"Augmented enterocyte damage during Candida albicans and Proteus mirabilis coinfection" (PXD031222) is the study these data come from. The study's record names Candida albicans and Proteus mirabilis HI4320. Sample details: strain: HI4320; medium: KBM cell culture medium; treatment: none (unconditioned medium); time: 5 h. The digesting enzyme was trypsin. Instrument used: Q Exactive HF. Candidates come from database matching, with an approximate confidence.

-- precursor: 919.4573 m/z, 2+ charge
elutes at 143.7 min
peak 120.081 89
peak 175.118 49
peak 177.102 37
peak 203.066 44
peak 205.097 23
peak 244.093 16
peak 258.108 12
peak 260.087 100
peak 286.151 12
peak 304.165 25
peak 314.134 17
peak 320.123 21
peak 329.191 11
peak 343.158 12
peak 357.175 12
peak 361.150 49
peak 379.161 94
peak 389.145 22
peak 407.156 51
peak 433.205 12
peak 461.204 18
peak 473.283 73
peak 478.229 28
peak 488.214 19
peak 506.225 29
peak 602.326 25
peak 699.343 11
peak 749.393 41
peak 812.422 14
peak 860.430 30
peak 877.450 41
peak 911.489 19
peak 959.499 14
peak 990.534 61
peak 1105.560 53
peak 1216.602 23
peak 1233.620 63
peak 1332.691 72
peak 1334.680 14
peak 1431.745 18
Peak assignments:
120.081: imm. F
175.118: y1
177.102: internal GF-28
203.066: b2
205.097: internal GF
244.093: internal QD
260.087: b3
286.151: y2-17
304.165: internal GFV
320.123: internal DGF
343.158: internal VQD
357.175: internal QDI
379.161: a4
389.145: b4-18
407.156: b4
473.283: y4
478.229: a5
488.214: b5-18
506.225: b5
602.326: y5
749.393: y6
860.430: y7-17
877.450: y7
990.534: y8
1105.560: y9
1216.602: y10-17
1233.620: y10
1332.691: y11
1431.745: y12
Shortlist:
1. SDGFVVQDIQFEGLQR | secure
PTMs: none | Monoisotopic mass: 1836.9006 Da | Precursor mass error: -0.3 ppm | Matched intensity: 86% | Bond coverage: 12 of 15 | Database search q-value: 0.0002 | Protein: Outer membrane protein assembly factor BamA (yaeT, B4F262) | Peptide ends: one end was not made by the enzyme